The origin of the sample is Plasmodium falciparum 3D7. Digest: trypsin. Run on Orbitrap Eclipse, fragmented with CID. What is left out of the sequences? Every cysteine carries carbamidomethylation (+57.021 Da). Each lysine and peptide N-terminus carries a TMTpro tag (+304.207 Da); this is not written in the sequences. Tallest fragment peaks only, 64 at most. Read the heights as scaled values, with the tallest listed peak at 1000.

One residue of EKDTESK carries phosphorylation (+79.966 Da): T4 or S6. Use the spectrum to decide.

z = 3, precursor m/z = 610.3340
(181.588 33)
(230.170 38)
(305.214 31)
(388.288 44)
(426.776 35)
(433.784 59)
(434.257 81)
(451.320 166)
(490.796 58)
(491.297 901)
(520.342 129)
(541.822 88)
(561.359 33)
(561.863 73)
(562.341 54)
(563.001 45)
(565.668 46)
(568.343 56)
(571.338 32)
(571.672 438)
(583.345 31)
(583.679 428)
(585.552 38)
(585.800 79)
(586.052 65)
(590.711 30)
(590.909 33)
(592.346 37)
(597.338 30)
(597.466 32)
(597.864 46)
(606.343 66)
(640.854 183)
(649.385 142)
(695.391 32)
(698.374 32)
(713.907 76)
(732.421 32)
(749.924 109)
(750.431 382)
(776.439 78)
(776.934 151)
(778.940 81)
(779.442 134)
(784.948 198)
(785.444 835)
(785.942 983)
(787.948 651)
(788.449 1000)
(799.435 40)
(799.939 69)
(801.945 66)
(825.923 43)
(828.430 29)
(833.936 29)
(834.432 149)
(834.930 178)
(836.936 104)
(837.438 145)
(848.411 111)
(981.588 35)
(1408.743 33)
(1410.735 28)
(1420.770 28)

Site assignment: S6 (EKDTES[Phospho]K). Fits S6, not T4: b4++ at 541.822 and b5++ at 606.343.

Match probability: 99%
Marked peaks:
* 451.320 = y1+
* 848.411 = y4+
* 698.374 = y6++
* 434.257 = b1+
* 433.784 = b2++
* 981.588 = b3+
* 491.297 = b3++
* 541.822 = b4++
* 606.343 = b5++
* 520.342 = y2-H3PO4+
* 649.385 = y3-H3PO4+
* 750.431 = y4-H3PO4+
* 597.338 = b5-H2O++
* 640.854 = b6-H3PO4++
* 305.214 = cleaved tag